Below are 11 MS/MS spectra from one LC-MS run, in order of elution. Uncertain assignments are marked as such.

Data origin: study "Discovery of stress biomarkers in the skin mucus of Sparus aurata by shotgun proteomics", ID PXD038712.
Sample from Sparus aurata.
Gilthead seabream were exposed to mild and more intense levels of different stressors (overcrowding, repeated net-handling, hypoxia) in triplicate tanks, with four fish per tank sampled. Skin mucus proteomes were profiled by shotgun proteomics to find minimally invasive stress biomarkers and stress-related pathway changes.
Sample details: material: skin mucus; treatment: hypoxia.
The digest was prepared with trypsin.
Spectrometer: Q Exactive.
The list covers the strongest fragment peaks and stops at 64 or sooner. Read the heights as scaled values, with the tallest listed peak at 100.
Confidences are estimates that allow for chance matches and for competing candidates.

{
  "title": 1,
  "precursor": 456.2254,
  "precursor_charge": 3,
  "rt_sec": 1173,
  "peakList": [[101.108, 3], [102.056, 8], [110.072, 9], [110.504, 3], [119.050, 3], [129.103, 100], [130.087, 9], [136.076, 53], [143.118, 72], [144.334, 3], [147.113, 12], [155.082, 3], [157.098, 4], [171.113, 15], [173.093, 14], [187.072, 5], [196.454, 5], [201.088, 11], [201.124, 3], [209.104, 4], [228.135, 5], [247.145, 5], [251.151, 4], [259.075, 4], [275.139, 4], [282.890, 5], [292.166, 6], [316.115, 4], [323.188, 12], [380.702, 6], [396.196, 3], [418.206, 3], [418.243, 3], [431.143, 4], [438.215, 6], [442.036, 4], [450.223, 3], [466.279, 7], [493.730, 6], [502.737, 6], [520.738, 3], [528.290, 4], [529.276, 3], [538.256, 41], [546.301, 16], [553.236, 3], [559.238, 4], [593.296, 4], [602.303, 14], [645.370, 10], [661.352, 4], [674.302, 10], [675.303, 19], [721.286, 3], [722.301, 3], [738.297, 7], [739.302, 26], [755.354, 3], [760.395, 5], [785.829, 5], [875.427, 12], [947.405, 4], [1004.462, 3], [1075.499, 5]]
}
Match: YKAEDDVQRDK (prob. 99%)
Calculated monoisotopic mass: 1365.6525 Da
Explained intensity: 56%
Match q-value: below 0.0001
Observed mass: 1365.654 Da
Ions assigned: y1 147.113; y3 418.243; y4 546.301; y5 645.370; y5(2+) 323.188; y6 760.395; y6(2+) 380.702; y7 875.427; y7(2+) 438.215; y8 1004.462; y8(2+) 502.737; y9 1075.499; y9(2+) 538.256; y10(2+) 602.303; b2 292.166; b6 722.301; y1-H2O 129.103; y1-NH3 130.087; y4-H2O 528.290; y4-NH3 529.276; y8-H2O(2+) 493.730; y10-H2O(2+) 593.296; b2-NH3 275.139; precursor-H2O(3+) 450.223; int AED 316.115; int AEDD 431.143; K immonium 101.108; E immonium 102.056; Y immonium 136.076

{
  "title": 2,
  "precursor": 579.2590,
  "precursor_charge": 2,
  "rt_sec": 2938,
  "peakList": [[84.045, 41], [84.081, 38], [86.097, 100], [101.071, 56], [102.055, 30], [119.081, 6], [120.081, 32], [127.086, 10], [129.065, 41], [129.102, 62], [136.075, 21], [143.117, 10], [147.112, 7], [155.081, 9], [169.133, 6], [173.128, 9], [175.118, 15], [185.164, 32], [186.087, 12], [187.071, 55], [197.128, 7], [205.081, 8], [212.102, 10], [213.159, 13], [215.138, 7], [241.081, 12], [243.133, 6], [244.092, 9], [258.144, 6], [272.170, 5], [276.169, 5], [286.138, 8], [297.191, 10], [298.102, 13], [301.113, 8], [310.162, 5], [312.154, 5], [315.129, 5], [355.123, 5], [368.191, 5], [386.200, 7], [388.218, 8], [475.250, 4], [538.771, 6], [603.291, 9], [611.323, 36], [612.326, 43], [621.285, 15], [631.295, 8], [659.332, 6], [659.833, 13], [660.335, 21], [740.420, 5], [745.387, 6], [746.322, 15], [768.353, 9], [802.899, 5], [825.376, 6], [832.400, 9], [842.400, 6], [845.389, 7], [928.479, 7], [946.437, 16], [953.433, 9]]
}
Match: KFTEDFGQEG (prob. 90%)
Calculated monoisotopic mass: 1156.5037 Da
Explained intensity: 30%
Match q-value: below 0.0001
Observed mass: 1156.503 Da
Ions assigned: y2 205.081; b2 276.169; b5 621.285; b6 768.353; b7 825.376; b8 953.433; y2-H2O 187.071; y3-H2O 315.129; E-H2O immonium 84.045; K-NH3 immonium 84.081; Q immonium 101.071; E immonium 102.055; F immonium 120.081
Likely interfering peptide: VLTVDNMNPR/2 at m/z 579.80, with y1 175.118; b2 213.159; y2 272.170; y5 631.295; y6 746.322; y7 845.389; y8 946.437

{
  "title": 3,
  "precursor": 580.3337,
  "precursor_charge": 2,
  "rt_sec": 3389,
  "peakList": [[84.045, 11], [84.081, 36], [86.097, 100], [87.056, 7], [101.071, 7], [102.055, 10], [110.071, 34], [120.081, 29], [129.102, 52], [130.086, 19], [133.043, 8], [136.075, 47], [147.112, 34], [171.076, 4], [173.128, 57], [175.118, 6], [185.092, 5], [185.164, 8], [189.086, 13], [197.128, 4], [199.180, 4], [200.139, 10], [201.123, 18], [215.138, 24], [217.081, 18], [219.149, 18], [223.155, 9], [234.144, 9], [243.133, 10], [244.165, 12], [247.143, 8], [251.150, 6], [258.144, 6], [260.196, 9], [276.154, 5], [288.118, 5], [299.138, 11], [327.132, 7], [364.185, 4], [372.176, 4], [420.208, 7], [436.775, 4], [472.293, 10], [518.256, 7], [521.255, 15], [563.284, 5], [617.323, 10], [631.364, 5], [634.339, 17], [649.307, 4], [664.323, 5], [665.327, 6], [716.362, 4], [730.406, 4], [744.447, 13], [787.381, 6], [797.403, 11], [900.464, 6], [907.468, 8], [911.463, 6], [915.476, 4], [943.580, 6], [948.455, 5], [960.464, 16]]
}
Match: SEAKLEEILK (prob. 99%)
Calculated monoisotopic mass: 1158.6496 Da
Explained intensity: 41%
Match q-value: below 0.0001
Observed mass: 1158.653 Da
Ions assigned: y1 147.112; y2 260.196; y5 631.364; y6 744.447; y7(2+) 436.775; y8 943.580; y8(2+) 472.293; b2 217.081; b3 288.118; b7 787.381; b8 900.464; y1-H2O 129.102; y1-NH3 130.086; a2 189.086; int LEE 372.176; E-H2O immonium 84.045; K-NH3 immonium 84.081; L/I immonium 86.097; E immonium 102.055
Likely interfering peptide: SIYYITGESK/2 at m/z 580.79, with b2 201.123; y2 234.144; b3 364.185; y4 420.208; y5 521.255; y6 634.339; y7 797.403; y8 960.464

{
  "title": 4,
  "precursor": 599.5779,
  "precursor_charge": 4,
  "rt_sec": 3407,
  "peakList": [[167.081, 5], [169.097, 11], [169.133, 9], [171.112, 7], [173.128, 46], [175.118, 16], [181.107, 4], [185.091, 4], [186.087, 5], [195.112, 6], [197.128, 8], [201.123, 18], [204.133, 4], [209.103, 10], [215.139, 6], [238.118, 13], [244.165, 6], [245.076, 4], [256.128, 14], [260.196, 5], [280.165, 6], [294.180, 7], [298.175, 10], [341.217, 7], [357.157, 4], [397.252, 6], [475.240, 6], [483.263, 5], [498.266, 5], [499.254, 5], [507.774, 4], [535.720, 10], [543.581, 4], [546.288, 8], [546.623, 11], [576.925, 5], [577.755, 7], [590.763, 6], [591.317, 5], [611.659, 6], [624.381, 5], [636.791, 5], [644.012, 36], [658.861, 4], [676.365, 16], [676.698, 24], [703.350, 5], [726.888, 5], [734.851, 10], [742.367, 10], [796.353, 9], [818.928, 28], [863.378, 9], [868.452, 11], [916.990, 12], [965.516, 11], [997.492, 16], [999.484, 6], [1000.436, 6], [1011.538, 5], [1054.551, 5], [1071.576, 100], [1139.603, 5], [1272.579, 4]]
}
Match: APSLPPPVPSHQTSRPPGPPPGPK (prob. 90%)
Calculated monoisotopic mass: 2394.2808 Da
Explained intensity: 33%
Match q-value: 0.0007
Observed mass: 2394.282 Da
Ions assigned: y2 244.165; y14(2+) 726.888; y16(2+) 818.928; y16(3+) 546.288; y18(2+) 916.990; y18(3+) 611.659; y19(2+) 965.516; y19(3+) 644.012; y20(3+) 676.365; b2 169.097; b3 256.128; b3-H2O 238.118; int PSL-H2O 280.165; int PPV 294.180; int PSL 298.175; y16(3+)+i 546.623; y20(3+)+i 676.698

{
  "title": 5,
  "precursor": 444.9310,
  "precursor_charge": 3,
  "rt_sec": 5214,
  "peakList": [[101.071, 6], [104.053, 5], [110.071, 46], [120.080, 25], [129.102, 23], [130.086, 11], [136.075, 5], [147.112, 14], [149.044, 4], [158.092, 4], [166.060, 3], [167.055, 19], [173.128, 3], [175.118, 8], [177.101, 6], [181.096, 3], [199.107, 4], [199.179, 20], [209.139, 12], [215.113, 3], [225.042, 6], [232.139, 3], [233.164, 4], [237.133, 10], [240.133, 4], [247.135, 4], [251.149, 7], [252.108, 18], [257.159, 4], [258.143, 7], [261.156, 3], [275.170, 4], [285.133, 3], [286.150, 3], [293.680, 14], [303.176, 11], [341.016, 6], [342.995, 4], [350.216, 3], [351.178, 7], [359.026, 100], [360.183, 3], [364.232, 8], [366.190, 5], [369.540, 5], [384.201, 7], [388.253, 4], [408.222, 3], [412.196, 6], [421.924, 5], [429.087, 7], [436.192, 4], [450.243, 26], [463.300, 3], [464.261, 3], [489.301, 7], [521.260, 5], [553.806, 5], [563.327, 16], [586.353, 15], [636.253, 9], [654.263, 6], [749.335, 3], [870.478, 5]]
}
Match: LLHVFHPTLQK (prob. 50%); alternatively LLHVFHPTIQK (prob. 50%)
I/L variants: identical fragment masses.
Observed mass: 1331.771 Da
Ions assigned for the leading candidate: y1 147.112; y2 275.170; y3 388.253; y4 489.301; y5 586.353; y5(2+) 293.680; y7 870.478; y9(2+) 553.806; y9(3+) 369.540; b3 364.232; b4 463.300; y1-H2O 129.102; y1-NH3 130.086; y2-H2O 257.159; y2-NH3 258.143; b8-H2O(2+) 464.261; a2 199.179; int LHV 350.216; int HVF 384.201; int HVFH 521.260; Q immonium 101.071; H immonium 110.071; F immonium 120.080
Likely interfering peptide: HNPSMSILFAGR/3 at m/z 443.90, with y1 175.118; y2 232.139; b2 252.108; y3 303.176; b4 436.192; y4 450.243; y5 563.327; b6 654.263

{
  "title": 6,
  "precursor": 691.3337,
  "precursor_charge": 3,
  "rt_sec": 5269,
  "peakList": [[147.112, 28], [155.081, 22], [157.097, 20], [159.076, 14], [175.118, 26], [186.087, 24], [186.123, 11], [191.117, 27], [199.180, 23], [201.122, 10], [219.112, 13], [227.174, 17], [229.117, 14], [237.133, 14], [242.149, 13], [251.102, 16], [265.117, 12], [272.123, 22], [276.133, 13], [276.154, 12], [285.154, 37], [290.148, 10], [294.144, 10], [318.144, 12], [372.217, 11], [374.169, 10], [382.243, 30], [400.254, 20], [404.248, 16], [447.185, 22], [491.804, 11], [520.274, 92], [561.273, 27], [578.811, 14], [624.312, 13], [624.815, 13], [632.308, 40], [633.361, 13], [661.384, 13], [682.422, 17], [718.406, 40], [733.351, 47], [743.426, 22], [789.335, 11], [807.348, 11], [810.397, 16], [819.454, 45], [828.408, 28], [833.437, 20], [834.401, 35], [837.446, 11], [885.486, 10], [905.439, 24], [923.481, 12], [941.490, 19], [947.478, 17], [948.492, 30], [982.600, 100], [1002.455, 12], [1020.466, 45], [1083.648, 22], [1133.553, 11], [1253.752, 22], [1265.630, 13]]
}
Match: AFGTDSEVPGYETGGTVSGIK (prob. 90%)
Calculated monoisotopic mass: 2070.9746 Da
Explained intensity: 23%
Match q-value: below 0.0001
Observed mass: 2070.979 Da
Ions assigned: y1 147.112; y4 404.248; y7 661.384; y8 718.406; y9 819.454; y10 948.492; y13 1265.630; b2 219.112; b3 276.133; b8 807.348; y13-H2O(2+) 624.312; b8-H2O 789.335; a2 191.117; int PGY 318.144; int PGYE 447.185; y13-H2O(2+)+i 624.815
Likely interfering peptide: LLTQADGEIIDATTANQGSR/3 at m/z 692.02, with y1 175.118; b2 227.174; y5 561.273; y6 632.308; y7 733.351; b8 828.408; y8 834.401; y9 905.439; b9 941.490; y10 1020.466; y11 1133.553

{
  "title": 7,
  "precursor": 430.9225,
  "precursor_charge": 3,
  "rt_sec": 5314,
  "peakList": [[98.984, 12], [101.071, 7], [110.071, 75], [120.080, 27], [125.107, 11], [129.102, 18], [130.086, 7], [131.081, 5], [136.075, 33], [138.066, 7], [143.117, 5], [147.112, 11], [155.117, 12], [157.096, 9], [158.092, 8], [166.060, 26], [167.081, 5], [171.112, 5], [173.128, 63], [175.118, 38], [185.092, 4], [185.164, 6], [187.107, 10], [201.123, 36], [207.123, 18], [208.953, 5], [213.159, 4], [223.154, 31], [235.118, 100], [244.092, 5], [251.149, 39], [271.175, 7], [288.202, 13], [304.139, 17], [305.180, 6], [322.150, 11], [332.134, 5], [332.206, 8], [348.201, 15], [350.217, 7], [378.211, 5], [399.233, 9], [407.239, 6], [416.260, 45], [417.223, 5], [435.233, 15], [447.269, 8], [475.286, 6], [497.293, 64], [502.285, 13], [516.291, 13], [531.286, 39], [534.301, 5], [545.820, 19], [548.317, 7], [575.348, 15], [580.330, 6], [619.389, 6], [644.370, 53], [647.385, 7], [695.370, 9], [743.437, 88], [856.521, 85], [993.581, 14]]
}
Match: LSPHLVLDQLR (prob. 99%)
Calculated monoisotopic mass: 1289.7456 Da
Explained intensity: 79%
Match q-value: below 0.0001
Observed mass: 1289.746 Da
Ions assigned: y1 175.118; y2 288.202; y3 416.260; y4 531.286; y5 644.370; y6 743.437; y7 856.521; y8 993.581; y8(2+) 497.293; y9(2+) 545.820; b2 201.123; b4 435.233; b5 548.317; b6 647.385; b9(2+) 502.285; y1-NH3 158.092; y2-NH3 271.175; y3-NH3 399.233; y10-H2O(2+) 580.330; b4-H2O 417.223; a2 173.128; a4 407.239; a6 619.389; int SP-CO 157.096; int SP-H2O 167.081; int SP 185.092; int LV-CO 185.164; int PH-CO 207.123; int LV 213.159; int HL-CO 223.154; int PH 235.118; int DQ 244.092; int HL 251.149; int SPH-H2O 304.139; int SPH 322.150; int PHL 348.201; int HLV 350.217; int PHLV 447.269; Q immonium 101.071; H immonium 110.071

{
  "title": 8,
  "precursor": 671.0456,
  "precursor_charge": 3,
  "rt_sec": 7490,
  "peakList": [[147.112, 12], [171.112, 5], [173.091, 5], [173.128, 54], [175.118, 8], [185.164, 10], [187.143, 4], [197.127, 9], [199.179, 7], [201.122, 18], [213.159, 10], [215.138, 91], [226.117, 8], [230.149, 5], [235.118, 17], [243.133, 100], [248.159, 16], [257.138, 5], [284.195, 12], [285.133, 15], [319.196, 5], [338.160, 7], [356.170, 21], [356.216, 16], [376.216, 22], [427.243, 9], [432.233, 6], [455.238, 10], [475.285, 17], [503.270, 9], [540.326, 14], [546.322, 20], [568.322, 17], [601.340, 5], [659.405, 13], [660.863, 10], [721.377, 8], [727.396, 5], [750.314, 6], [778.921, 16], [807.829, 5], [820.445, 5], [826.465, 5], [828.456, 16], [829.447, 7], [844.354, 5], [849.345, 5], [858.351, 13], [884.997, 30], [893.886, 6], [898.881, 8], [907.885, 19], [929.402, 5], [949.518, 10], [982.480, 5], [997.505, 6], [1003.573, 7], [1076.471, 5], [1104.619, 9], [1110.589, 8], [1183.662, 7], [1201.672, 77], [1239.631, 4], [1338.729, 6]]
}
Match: LELVAFHPTSSGLLAVGATK (prob. 99%)
Calculated monoisotopic mass: 2010.1150 Da
Explained intensity: 68%
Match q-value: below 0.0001
Observed mass: 2010.115 Da
Ions assigned: y1 147.112; y2 248.159; y3 319.196; y4 376.216; y5 475.285; y6 546.322; y7 659.405; y11 1003.573; y12 1104.619; y13 1201.672; y13(2+) 601.340; y14 1338.729; y16(2+) 778.921; y17(2+) 828.456; y18(2+) 884.997; y19(2+) 949.518; b2 243.133; b3 356.216; b12 1239.631; y2-H2O 230.149; y13-H2O 1183.662; y14-H2O(2+) 660.863; a2 215.138; int VA 171.112; int AT 173.091; int LV-CO 185.164; int LV 213.159; int HP 235.118; int FH-CO 257.138; int LVA 284.195; int FH 285.133; int AFH 356.170; int VAFH 455.238

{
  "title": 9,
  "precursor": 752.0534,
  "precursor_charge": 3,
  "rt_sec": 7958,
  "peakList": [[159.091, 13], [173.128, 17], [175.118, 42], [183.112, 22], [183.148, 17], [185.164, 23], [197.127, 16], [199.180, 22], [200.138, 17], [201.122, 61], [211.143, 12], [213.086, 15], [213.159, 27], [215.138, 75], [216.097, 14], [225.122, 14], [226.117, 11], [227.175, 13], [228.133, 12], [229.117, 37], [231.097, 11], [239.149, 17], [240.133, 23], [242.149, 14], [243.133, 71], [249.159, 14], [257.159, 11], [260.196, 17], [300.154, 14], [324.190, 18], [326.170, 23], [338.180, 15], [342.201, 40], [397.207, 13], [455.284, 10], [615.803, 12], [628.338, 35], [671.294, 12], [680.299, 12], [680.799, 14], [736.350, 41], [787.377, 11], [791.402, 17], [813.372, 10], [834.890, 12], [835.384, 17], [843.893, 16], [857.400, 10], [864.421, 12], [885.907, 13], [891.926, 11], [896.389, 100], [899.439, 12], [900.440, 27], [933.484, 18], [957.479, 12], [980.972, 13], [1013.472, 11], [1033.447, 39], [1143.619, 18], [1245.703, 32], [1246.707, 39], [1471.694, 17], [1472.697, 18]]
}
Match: EIVLINTPDLLHPNMSEYR (prob. 99%)
Calculated monoisotopic mass: 2253.1464 Da
Explained intensity: 60%
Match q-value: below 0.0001
Observed mass: 2253.138 Da
Ions assigned: y1 175.118; y2 338.180; y7 896.389; y8 1033.447; y12 1471.694; y12(2+) 736.350; y14(2+) 843.893; y15(2+) 900.440; b2 243.133; b3 342.201; b4 455.284; y14-H2O(2+) 834.890; y14-NH3(2+) 835.384; y15-NH3(2+) 891.926; b2-H2O 225.122; b3-H2O 324.190; a2 215.138; int IV-CO 185.164; int LI-CO 199.180; int IN-CO 200.138; int DL-CO 201.122; int PD 213.086; int IV 213.159; int NT 216.097; int LI 227.175; int IN 228.133; int DL 229.117; int PDL 326.170; y12+i 1472.697

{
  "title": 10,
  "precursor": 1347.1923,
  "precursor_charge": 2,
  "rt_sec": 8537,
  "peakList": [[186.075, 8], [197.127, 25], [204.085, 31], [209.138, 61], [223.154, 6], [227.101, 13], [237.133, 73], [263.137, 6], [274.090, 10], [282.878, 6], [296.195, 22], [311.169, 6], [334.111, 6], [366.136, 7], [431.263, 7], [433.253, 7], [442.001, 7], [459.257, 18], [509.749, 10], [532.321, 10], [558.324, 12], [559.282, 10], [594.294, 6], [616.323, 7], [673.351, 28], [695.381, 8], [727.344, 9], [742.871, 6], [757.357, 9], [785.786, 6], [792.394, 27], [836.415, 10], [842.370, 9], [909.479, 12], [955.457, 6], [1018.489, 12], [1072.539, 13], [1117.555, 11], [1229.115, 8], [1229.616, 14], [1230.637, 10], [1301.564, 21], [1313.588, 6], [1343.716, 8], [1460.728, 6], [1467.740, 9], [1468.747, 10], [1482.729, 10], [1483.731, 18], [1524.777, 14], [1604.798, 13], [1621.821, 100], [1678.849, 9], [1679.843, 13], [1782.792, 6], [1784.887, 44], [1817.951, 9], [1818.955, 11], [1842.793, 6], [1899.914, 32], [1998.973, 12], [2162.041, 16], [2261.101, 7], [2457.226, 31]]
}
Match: HVPVVYVDYPGPASLTQIYGTFNR (prob. 90%)
Calculated monoisotopic mass: 2692.3649 Da
Explained intensity: 63%
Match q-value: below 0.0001
Observed mass: 2692.370 Da
Ions assigned: y5 594.294; y6 757.357; y13 1467.740; y14 1524.777; y15 1621.821; y16 1784.887; y17 1899.914; y18 1998.973; y19 2162.041; y20 2261.101; y22 2457.226; y22(2+) 1229.115; b2 237.133; b4 433.253; b5 532.321; b6 695.381; b8 909.479; b9 1072.539; y15-NH3 1604.798; a2 209.138; int VP 197.127; int VY 263.137; int VPV 296.195; int PVVY 459.257; int PVVYV 558.324; int PVVYVD 673.351; y22(2+)+i 1229.616; y13+i 1468.747

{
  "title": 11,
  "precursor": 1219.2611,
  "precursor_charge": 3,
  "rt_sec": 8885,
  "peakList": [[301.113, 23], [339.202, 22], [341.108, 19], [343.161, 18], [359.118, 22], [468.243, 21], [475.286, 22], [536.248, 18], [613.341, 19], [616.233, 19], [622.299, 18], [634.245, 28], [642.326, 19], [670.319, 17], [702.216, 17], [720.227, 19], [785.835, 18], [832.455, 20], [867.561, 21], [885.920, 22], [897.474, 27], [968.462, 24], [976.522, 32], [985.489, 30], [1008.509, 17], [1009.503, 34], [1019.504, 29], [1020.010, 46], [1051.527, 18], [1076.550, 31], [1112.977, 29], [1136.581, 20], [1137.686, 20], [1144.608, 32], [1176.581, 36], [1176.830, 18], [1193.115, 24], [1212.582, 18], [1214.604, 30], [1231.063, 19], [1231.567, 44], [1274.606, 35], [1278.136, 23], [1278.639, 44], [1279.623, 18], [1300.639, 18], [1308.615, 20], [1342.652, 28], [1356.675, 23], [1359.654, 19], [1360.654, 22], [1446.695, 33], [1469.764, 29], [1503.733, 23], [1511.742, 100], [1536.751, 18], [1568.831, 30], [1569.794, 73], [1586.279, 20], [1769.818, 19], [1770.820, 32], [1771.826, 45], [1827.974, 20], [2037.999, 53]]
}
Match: GEGDQFPQLEFEQLPFSHPLFIMYSSGTTGAPK (prob. 90%)
Calculated monoisotopic mass: 3654.7341 Da
Explained intensity: 37%
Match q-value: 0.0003
Observed mass: 3654.761 Da
Ions assigned: y10 968.462; y12 1212.582; y13 1359.654; y15 1569.794; y19 2037.999; y19(2+) 1019.504; y23(2+) 1278.136; y24(2+) 1342.652; y27(2+) 1511.742; b4 359.118; b6 634.245; b4-H2O 341.108; b6-H2O 616.233; int GDQ 301.113; int PQL 339.202; int PQLE 468.243; y19(2+)+i 1020.010; y23(2+)+i 1278.639; y13+i 1360.654